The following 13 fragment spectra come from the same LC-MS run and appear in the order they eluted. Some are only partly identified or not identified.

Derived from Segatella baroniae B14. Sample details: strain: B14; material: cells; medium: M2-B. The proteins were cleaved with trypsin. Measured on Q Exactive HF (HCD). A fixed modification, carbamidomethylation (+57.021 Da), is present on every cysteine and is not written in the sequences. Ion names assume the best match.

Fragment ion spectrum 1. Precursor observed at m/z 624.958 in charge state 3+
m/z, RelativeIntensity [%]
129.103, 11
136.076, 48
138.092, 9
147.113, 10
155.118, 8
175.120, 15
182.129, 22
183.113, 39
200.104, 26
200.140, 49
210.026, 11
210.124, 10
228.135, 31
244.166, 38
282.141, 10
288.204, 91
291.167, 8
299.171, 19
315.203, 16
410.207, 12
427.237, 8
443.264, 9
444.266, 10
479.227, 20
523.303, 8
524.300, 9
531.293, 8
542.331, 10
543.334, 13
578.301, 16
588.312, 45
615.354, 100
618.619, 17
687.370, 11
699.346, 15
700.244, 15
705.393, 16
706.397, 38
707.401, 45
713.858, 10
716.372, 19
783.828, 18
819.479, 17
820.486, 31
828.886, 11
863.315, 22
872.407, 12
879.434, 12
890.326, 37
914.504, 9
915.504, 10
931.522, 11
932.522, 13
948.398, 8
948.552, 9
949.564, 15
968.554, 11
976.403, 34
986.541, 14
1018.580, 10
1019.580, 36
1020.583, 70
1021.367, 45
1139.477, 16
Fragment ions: 175.12 [y1], 288.20 [y2], 531.29 [y5], 588.31 [y6], 716.37 [y7], 879.43 [y8], 578.30 [y10²⁺], 713.86 [y12²⁺], 828.89 [y14²⁺], 872.41 [y15²⁺], 699.35 [y7-NH3], 863.32 [b7-NH3], 976.40 [b8-NH3], 1139.48 [b9-NH3], 783.83 [b14-H2O²⁺], 618.62 [parent-H2O³⁺], 136.08 [immonium Y]
Proposed peptide: QSDDDRYLYQGGADIR with an M+1 precursor [98%]
Bonds covered: 10 of 15; Source protein: Uncharacterized protein (PBR_2085, D8DY49)

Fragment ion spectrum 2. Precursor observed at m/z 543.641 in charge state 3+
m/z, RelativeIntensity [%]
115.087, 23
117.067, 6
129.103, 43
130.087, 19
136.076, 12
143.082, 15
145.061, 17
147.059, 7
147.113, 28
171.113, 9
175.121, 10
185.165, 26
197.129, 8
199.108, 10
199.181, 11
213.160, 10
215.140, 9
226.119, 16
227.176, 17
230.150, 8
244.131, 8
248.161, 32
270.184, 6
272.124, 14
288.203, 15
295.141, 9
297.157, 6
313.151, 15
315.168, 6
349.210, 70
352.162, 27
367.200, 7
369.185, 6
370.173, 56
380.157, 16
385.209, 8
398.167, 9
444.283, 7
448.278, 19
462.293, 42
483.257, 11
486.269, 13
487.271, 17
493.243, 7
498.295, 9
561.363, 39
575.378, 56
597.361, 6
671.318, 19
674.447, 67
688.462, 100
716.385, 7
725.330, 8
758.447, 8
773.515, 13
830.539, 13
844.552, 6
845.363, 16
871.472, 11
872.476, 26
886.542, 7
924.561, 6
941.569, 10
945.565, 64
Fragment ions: 147.11 [y1], 758.45 [y7], 886.54 [y8], 244.13 [b2], 129.10 [y1-H2O], 130.09 [y1-NH3], 226.12 [b2-H2O]
Proposed peptide: KDEANAIKEQVAALK with an M+1 precursor [50%]

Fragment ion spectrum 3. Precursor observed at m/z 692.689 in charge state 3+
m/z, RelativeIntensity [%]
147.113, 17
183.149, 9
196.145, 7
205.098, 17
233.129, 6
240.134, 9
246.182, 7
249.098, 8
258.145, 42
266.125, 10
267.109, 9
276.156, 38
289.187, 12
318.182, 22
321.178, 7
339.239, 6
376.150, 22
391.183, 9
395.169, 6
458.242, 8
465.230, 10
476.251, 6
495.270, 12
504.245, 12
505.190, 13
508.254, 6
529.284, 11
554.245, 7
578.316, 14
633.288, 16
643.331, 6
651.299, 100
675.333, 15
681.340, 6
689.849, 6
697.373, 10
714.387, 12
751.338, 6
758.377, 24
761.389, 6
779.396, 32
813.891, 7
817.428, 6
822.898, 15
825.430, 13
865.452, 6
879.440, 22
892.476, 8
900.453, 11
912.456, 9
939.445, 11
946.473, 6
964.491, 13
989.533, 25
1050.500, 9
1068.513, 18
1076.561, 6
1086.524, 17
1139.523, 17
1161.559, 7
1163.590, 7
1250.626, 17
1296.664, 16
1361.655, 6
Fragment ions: 147.11 [y1], 276.16 [y2], 391.18 [y3], 554.25 [y4], 651.30 [y5], 779.40 [y6], 892.48 [y7], 989.53 [y8], 495.27 [y8²⁺], 1076.56 [y9], 1163.59 [y10], 1250.63 [y11], 689.85 [y12²⁺], 758.38 [y13²⁺], 822.90 [y14²⁺], 879.44 [y15²⁺], 964.49 [y17²⁺], 643.33 [y17³⁺], 205.10 [b2], 318.18 [b3], 697.37 [b6], 825.43 [b7], 912.46 [b8], 1086.52 [b10], 1296.66 [b12], 900.45 [b16²⁺], 258.15 [y2-H2O], 633.29 [y5-H2O], 761.39 [y6-H2O], 1361.66 [y12-NH3], 681.34 [y12-NH3²⁺], 813.89 [y14-H2O²⁺], 1068.51 [b10-H2O], 249.10 [EH-H2O internal], 266.13 [HQ internal], 267.11 [EH internal], 339.24 [PIK internal], 376.15 [PYD internal], 395.17 [EHQ internal], 504.25 [KPYD internal], 508.25 [IEHQ internal], 714.39 [PIKPYD internal]
Proposed peptide: FGIIEHQSSSPIKPYDEK with an M+1 precursor [99%]
Bonds covered: 17 of 17; Source protein: YhcH/YjgK/YiaL family protein (PBR_1061, D8DSU2)

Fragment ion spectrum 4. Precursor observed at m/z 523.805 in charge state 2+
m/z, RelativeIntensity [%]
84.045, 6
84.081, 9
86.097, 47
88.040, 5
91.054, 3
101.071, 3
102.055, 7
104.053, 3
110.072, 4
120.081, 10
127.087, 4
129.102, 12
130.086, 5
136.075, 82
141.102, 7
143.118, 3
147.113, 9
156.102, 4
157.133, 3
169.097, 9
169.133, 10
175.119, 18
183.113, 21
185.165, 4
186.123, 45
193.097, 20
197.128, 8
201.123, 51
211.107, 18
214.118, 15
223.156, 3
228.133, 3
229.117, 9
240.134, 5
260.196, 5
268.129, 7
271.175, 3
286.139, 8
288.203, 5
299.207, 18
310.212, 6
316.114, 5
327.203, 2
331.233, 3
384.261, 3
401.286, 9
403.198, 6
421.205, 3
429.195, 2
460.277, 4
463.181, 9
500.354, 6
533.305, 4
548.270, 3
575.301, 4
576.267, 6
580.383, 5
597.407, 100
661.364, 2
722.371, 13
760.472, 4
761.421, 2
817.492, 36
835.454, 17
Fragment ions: 175.12 [y1], 288.20 [y2], 401.29 [y3], 500.35 [y4], 597.41 [y5], 299.21 [y5²⁺], 760.47 [y6], 817.49 [y7], 229.12 [b2], 286.14 [b3], 271.18 [y2-NH3], 384.26 [y3-NH3], 580.38 [y5-NH3], 211.11 [b2-H2O], 268.13 [b3-H2O], 102.06 [a1], 201.12 [a2], 169.13 [PV-CO internal], 197.13 [PV internal], 310.21 [PVI internal], 84.05 [immonium E-H2O], 86.10 [immonium L/I], 136.08 [immonium Y]
Proposed peptide: EVGYPVIIR with an M+1 precursor [99%]
Bonds covered: 7 of 8; Source protein: Carbamoyl-phosphate synthase, large subunit (carB, D8DWH5)

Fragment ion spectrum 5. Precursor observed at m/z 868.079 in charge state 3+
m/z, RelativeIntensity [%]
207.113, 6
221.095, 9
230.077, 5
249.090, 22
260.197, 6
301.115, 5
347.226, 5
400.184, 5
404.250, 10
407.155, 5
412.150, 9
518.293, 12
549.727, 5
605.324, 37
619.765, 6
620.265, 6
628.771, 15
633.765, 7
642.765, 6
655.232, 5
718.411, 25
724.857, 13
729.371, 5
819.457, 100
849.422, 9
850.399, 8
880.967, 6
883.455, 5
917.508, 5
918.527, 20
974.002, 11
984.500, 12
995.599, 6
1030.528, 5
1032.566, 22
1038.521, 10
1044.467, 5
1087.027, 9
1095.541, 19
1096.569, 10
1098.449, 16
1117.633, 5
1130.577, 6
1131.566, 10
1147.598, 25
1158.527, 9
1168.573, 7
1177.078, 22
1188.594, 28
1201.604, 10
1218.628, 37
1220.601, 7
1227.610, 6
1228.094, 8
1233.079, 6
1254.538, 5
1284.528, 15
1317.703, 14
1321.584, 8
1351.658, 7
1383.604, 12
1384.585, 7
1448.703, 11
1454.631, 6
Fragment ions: 260.20 [y2], 347.23 [y3], 404.25 [y4], 518.29 [y5], 605.32 [y6], 718.41 [y7], 819.46 [y8], 918.53 [y9], 1032.57 [y10], 1147.60 [y11], 1218.63 [y12], 1317.70 [y13], 880.97 [y16²⁺], 974.00 [y18²⁺], 1038.52 [y19²⁺], 1095.54 [y20²⁺], 1177.08 [y21²⁺], 1227.61 [y22²⁺], 249.09 [b2], 412.15 [b3], 655.23 [b5], 1098.45 [b9], 549.73 [b9²⁺], 1284.53 [b10], 642.77 [b10²⁺], 1383.60 [b11], 1454.63 [b12], 1130.58 [y11-NH3], 1201.60 [y12-NH3], 1087.03 [y20-NH3²⁺], 1168.57 [y21-NH3²⁺], 633.77 [b10-H2O²⁺], 221.10 [a2], 230.08 [DN internal], 301.12 [ADN internal], 400.18 [VADN internal], 407.16 [YNE internal]
Proposed peptide: M(+15.99)TYNEADRTWVADNVTLSNGSIK with an M+1 precursor [99%]
Bonds covered: 19 of 22; Source protein: Type IV secretion system putative lipoprotein virB7 (PBR_0329, D8DXY0)

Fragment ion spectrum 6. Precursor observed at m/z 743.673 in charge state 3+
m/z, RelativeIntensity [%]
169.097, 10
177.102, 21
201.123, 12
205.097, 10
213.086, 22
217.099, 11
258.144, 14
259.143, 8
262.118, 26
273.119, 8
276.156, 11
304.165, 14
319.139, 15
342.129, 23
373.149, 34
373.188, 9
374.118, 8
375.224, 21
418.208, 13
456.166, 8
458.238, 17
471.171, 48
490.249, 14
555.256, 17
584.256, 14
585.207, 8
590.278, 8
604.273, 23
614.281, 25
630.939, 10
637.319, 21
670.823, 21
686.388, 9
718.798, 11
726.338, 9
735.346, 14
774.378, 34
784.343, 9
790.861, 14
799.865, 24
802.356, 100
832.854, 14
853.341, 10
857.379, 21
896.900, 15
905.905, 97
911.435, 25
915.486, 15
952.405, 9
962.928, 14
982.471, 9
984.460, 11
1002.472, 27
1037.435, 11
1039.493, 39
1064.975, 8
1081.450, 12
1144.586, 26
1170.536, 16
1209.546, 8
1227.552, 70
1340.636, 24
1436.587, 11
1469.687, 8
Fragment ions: 276.16 [y2], 375.22 [y3], 490.25 [y4], 637.32 [y5], 774.38 [y6], 911.44 [y7], 982.47 [y8], 1039.49 [y9], 1170.54 [y10], 1227.55 [y11], 614.28 [y11²⁺], 1340.64 [y12], 670.82 [y12²⁺], 1469.69 [y13], 735.35 [y13²⁺], 799.87 [y14²⁺], 857.38 [y15²⁺], 905.91 [y16²⁺], 962.93 [y17²⁺], 1064.98 [y19²⁺], 304.17 [b3], 418.21 [b4], 258.14 [y2-H2O], 1209.55 [y11-H2O], 726.34 [y13-H2O²⁺], 790.86 [y14-H2O²⁺], 896.90 [y16-H2O²⁺], 177.10 [GF-CO internal], 205.10 [GF internal], 213.09 [PD internal], 262.12 [FN internal], 319.14 [GFN internal], 342.13 [PDE internal], 374.12 [DEE internal], 471.17 [PDEE internal], 584.26 [PDEEI internal]
Proposed peptide: VGFNPDEEIGMGAHHFDVEK with an M+1 precursor [99%]
Bonds covered: 17 of 19; Source protein: Peptidase T (pepT, D8DUS1)

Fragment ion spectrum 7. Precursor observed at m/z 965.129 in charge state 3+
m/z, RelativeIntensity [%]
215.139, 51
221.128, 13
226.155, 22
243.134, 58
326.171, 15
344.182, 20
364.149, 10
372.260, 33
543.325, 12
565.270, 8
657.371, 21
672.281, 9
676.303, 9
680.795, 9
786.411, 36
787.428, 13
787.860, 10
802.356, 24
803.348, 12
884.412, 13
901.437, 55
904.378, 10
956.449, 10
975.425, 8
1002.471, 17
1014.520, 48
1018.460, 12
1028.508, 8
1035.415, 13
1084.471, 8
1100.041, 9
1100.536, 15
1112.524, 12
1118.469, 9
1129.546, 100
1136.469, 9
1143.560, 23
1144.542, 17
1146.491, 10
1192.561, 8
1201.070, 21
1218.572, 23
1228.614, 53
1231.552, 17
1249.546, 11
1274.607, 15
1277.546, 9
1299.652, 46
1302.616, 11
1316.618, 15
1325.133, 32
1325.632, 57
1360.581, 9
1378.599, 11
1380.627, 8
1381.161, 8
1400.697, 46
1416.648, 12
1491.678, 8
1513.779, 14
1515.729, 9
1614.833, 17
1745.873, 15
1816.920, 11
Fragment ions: 372.26 [y3], 543.33 [y5], 657.37 [y6], 786.41 [y7], 901.44 [y8], 1014.52 [y9], 1129.55 [y10], 1228.61 [y11], 1299.65 [y12], 1400.70 [y13], 1513.78 [y14], 1614.83 [y15], 1745.87 [y16], 1816.92 [y17], 1100.04 [y21²⁺], 1143.56 [y22²⁺], 1201.07 [y23²⁺], 1274.61 [y24²⁺], 1325.13 [y25²⁺], 243.13 [b2], 344.18 [b3], 1277.55 [b12], 1378.60 [b13], 1491.68 [b14], 884.41 [y8-NH3], 1112.52 [y10-NH3], 1192.56 [y23-NH3²⁺], 1316.62 [y25-NH3²⁺], 326.17 [b3-H2O], 1360.58 [b13-H2O], 680.80 [b13-H2O²⁺], 787.86 [b15-H2O²⁺], 215.14 [a2], 1249.55 [a12], 226.16 [PK internal], 364.15 [TFD internal], 1100.54 [y21²⁺ 13C], 1325.63 [y25²⁺ 13C]
Proposed peptide: IETFDSGSTHAMTLTAVDLDENGNPKK with an M+2 precursor [99%]
Bonds covered: 19 of 26; Source protein: Aminopeptidase (pepC, D8DUW6)

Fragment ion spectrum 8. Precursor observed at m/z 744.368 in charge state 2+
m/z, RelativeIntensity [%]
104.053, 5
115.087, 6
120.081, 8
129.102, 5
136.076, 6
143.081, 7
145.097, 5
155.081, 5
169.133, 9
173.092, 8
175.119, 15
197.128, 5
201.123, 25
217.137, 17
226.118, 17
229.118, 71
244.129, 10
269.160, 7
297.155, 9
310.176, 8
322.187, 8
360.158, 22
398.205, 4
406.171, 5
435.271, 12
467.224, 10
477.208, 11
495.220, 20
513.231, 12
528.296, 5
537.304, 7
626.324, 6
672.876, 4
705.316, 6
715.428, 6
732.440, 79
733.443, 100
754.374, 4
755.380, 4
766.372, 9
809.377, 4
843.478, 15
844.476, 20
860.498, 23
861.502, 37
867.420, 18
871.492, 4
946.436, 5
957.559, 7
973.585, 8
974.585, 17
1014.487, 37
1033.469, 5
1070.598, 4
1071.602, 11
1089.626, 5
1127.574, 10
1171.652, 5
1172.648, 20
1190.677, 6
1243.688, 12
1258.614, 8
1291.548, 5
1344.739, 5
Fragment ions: 310.18 [y2], 537.30 [y4], 766.37 [y6], 867.42 [y7], 1014.49 [y8], 1127.57 [y9], 1258.61 [y10], 229.12 [b2], 360.16 [b3], 129.10 [y1-H2O], 201.12 [a2], 104.05 [immonium M], 120.08 [immonium F], 136.08 [immonium Y]
Proposed peptide: VEMIFTNDNIYK with an M+1 precursor [99%]
Bonds covered: 7 of 11; Source protein: Putative lipoprotein (PBR_1293, D8DTP2)

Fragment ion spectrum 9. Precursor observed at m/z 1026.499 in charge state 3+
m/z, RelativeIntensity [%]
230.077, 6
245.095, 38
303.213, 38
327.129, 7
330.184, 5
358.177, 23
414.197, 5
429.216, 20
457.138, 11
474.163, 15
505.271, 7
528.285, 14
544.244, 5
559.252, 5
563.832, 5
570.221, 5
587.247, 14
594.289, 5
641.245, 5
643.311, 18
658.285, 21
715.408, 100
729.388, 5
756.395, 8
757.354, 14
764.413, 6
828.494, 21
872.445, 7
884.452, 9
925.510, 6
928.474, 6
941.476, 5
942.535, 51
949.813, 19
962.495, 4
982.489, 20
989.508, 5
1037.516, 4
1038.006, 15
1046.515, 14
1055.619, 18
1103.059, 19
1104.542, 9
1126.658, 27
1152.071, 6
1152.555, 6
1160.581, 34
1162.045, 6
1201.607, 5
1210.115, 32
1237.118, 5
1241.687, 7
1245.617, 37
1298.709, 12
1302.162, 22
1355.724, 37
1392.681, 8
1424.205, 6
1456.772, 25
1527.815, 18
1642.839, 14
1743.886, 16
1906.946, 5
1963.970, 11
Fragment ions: 303.21 [y2], 505.27 [y4], 715.41 [y6], 828.49 [y7], 942.54 [y8], 1055.62 [y9], 1126.66 [y10], 563.83 [y10²⁺], 1241.69 [y11], 1298.71 [y12], 1355.72 [y13], 1456.77 [y14], 1527.82 [y15], 764.41 [y15²⁺], 1642.84 [y16], 1743.89 [y17], 872.45 [y17²⁺], 1906.95 [y18], 1963.97 [y19], 982.49 [y19²⁺], 1046.52 [y20²⁺], 1103.06 [y21²⁺], 1160.58 [y22²⁺], 1210.12 [y23²⁺], 1245.62 [y24²⁺], 1302.16 [y25²⁺], 1424.21 [y27²⁺], 949.81 [y27³⁺], 230.08 [b2], 327.13 [b3], 474.16 [b4], 587.25 [b5], 658.29 [b6], 757.35 [b7], 925.51 [y8-NH3], 1037.52 [y20-H2O²⁺], 1038.01 [y20-NH3²⁺], 1237.12 [y24-NH3²⁺], 457.14 [b4-NH3], 570.22 [b5-NH3], 594.29 [b6-CH4SO], 559.25 [a5], 245.10 [PM(+15.99) internal], 358.18 [PM(+15.99)L internal], 414.20 [DIQG internal], 429.22 [PM(+15.99)LA internal], 528.29 [PM(+15.99)LAV internal], 643.31 [PM(+15.99)LAVD internal]
Proposed peptide: NDPM(+15.99)LAVDIQGYTDATGGDAINLPLSDKR with an M+1 precursor [98%]
Bonds covered: 24 of 28; Source protein: Immunogenic 23 kDa lipoprotein PG3 (PBR_1942, D8DWB4)

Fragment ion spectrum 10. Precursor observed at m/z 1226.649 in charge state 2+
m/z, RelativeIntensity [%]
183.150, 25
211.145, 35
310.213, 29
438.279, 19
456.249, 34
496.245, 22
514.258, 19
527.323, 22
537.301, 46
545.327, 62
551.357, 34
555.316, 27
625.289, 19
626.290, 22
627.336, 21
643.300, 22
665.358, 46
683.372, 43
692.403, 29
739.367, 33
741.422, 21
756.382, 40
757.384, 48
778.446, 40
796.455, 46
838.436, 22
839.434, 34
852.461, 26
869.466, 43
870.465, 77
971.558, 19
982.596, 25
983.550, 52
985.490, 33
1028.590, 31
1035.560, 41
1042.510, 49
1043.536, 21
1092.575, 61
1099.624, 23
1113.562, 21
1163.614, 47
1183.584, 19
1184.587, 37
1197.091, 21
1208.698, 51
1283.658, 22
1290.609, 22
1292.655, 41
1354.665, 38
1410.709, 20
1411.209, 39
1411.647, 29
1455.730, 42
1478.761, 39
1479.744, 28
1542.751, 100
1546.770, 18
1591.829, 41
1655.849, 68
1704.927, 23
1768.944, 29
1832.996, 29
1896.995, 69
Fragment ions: 545.33 [y5], 692.40 [y6], 839.43 [y7], 1035.56 [y9], 1092.58 [y10], 1163.61 [y11], 1292.66 [y12], 1455.73 [y13], 1542.75 [y14], 1655.85 [y15], 1768.94 [y16], 1897.00 [y18], 456.25 [b5], 555.32 [b6], 683.37 [b8], 796.46 [b9], 527.32 [y5-H2O], 971.56 [y9-CH4SO], 1099.62 [y11-CH4SO], 1478.76 [y14-CH4SO], 1704.93 [y16-CH4SO], 1833.00 [y18-CH4SO], 537.30 [b6-H2O], 665.36 [b8-H2O], 778.45 [b9-H2O], 183.15 [PL-CO internal], 211.15 [PL internal], 310.21 [PLV internal], 551.36 [PLVGAI internal]
Proposed peptide: SGTPLVGAIISYEAGPVM(+15.99)FPTVTK with an M+1 precursor [99%]
Bonds covered: 13 of 23; Source protein: Cephalosporin-C deacetylase (PBR_0355, D8DY06)

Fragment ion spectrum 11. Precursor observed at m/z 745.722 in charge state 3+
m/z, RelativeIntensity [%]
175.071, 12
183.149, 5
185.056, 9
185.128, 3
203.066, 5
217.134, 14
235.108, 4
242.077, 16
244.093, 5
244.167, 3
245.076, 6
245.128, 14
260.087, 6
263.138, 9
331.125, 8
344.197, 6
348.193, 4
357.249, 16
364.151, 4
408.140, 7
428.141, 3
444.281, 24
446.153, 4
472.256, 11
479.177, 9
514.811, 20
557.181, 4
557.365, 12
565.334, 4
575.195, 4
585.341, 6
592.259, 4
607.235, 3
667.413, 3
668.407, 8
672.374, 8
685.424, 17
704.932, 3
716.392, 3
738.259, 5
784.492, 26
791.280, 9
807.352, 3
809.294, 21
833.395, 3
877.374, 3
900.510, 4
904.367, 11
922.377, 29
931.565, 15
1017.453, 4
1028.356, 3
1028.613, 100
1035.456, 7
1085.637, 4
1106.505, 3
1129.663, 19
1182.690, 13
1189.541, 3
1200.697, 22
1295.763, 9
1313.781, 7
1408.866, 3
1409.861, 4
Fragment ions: 357.25 [y3], 444.28 [y4], 557.37 [y5], 685.42 [y6], 784.49 [y7], 931.57 [y8], 1028.61 [y9], 514.81 [y9²⁺], 1129.66 [y10], 565.33 [y10²⁺], 1200.70 [y11], 1313.78 [y12], 203.07 [b2], 260.09 [b3], 331.13 [b4], 446.15 [b5], 575.20 [b6], 738.26 [b7], 809.29 [b8], 922.38 [b9], 1035.46 [b10], 1106.51 [b11], 667.41 [y6-H2O], 1182.69 [y11-H2O], 1295.76 [y12-H2O], 1408.87 [y13-H2O], 704.93 [y13-H2O²⁺], 185.06 [b2-H2O], 242.08 [b3-H2O], 428.14 [b5-H2O], 557.18 [b6-H2O], 791.28 [b8-H2O], 904.37 [b9-H2O], 1017.45 [b10-H2O], 1189.54 [b12-H2O], 175.07 [a2], 185.13 [AL internal], 217.13 [PF-CO internal], 235.11 [YA internal], 244.09 [GAD internal], 245.08 [DE internal], 245.13 [PF internal], 344.20 [PFV internal], 348.19 [YAL internal], 364.15 [EYA internal], 408.14 [DEY internal], 472.26 [PFVQ internal], 479.18 [ADEY internal], 585.34 [PFVQI internal], 672.37 [PFVQIS internal], 1409.86 [y13-H2O 13C]
Proposed peptide: DSGADEYALLATPFVQISPIK [99%]
Bonds covered: 17 of 20; Source protein: TonB-dependent receptor (PBR_0283, D8DV04)

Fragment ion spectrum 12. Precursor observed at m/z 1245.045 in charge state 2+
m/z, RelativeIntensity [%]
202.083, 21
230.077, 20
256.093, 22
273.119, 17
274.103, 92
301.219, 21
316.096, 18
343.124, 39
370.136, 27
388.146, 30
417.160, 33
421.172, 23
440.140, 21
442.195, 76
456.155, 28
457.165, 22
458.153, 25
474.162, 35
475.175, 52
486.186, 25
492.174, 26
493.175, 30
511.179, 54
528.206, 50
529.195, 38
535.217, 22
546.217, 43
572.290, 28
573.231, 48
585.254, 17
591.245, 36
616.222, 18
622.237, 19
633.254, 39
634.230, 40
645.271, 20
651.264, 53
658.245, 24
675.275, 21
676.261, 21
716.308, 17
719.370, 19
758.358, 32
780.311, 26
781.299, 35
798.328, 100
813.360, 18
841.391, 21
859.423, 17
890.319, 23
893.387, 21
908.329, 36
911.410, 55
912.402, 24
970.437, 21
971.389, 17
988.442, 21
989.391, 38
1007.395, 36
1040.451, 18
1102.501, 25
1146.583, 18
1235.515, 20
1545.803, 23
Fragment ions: 651.26 [y7], 798.33 [y8], 911.41 [y9], 1040.45 [y10], 274.10 [b3], 492.17 [b5], 591.25 [b6], 908.33 [b9], 1007.40 [b10], 1235.52 [b12], 475.18 [y5-H2O], 633.25 [y7-H2O], 634.23 [y7-NH3], 780.31 [y8-H2O], 781.30 [y8-NH3], 893.39 [y9-H2O], 256.09 [b3-H2O], 474.16 [b5-H2O], 573.23 [b6-H2O], 890.32 [b9-H2O], 989.39 [b10-H2O], 202.08 [NS internal], 230.08 [DN internal], 273.12 [NSA internal], 388.15 [GTDN internal], 417.16 [VSDD internal], 421.17 [FGTD internal]
Proposed peptide: SADMSVSDDVLDLTELFGTDNSAS [90%]
Bonds covered: 10 of 23; Source protein: Putative lipoprotein (PBR_1957, D8DWC7)

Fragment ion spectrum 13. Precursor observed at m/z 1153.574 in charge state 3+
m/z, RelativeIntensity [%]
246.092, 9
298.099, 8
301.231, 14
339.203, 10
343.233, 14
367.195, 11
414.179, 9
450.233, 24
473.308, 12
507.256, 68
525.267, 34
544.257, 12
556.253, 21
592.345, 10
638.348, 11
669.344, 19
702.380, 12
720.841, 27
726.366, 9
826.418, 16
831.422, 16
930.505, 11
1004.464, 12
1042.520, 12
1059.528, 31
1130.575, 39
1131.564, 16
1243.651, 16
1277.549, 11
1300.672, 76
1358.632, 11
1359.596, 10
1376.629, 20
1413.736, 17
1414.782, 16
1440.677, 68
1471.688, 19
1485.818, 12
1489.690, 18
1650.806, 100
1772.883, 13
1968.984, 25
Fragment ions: 473.31 [y4], 702.38 [y6], 831.42 [y7], 930.51 [y8], 1059.53 [y9], 1130.58 [y10], 1243.65 [y11], 1300.67 [y12], 1413.74 [y13], 1772.88 [y17], 1968.98 [y19], 246.09 [b2], 544.26 [b5], 1004.46 [b9], 1277.55 [b12], 1376.63 [b13], 1489.69 [b14], 1042.52 [y9-NH3], 726.37 [b7-H2O], 1358.63 [b13-H2O], 1359.60 [b13-NH3], 1471.69 [b14-H2O], 414.18 [PVGC internal], 556.25 [PVGCAA internal]
Proposed peptide: NMAQVLSEMGTDVIPVGCAAIGLAEVENDNVLK with an M+1 precursor [99%]
Bonds covered: 16 of 32; Source protein: Endonuclease/exonuclease/phosphatase family protein (PBR_1850, D8DUU7)